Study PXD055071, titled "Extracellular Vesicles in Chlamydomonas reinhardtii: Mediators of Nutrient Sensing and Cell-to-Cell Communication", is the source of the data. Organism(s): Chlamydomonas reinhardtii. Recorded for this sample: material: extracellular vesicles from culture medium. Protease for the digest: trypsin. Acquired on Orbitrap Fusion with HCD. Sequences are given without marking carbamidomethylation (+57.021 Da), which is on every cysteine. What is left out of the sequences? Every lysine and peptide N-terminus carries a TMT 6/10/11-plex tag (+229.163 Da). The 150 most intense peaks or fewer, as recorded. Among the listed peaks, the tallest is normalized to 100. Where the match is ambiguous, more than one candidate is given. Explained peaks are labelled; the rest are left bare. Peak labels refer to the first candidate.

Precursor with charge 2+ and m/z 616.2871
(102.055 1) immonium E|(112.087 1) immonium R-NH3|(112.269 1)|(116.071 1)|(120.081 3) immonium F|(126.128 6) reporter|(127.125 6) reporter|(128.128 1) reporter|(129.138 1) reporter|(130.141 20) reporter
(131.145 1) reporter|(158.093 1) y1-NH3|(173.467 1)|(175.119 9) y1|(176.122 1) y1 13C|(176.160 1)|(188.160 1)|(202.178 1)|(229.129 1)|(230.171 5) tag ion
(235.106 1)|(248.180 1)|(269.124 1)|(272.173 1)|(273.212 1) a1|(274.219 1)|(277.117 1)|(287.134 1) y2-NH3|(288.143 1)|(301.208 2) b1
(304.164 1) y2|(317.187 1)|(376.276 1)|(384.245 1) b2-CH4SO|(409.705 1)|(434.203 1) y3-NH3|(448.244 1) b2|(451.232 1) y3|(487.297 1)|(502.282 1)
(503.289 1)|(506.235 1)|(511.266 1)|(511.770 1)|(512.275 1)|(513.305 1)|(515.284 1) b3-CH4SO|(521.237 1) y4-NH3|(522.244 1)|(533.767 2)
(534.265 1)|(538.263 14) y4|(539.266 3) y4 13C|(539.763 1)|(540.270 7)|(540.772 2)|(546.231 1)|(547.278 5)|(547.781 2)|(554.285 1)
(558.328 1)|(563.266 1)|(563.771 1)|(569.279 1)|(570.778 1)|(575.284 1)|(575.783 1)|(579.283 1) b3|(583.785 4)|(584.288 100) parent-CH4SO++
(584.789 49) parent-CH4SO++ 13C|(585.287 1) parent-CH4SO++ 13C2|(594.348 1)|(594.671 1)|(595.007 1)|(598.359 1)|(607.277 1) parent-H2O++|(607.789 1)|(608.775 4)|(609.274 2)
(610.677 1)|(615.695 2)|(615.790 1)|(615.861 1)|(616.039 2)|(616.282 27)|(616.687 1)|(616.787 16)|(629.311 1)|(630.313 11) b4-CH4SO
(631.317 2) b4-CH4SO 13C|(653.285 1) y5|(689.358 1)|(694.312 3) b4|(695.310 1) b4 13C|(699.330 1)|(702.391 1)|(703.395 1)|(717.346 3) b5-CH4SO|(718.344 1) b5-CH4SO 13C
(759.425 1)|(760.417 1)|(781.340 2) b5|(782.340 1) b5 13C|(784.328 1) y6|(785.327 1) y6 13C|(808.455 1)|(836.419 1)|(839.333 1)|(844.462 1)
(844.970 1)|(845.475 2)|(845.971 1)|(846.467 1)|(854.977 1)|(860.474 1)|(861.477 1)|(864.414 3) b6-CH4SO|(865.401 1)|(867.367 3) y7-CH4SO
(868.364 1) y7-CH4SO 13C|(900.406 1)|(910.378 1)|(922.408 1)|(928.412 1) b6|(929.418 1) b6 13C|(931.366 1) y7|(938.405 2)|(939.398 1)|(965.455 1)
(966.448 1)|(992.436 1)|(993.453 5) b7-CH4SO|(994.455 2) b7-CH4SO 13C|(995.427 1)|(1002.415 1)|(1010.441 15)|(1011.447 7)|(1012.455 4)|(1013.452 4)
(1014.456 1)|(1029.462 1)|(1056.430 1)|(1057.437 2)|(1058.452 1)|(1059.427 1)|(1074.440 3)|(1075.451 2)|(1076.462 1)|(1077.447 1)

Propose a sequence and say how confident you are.
* AM(ox)MDSFER (highly likely)
* AMM(ox)DSFER (less likely)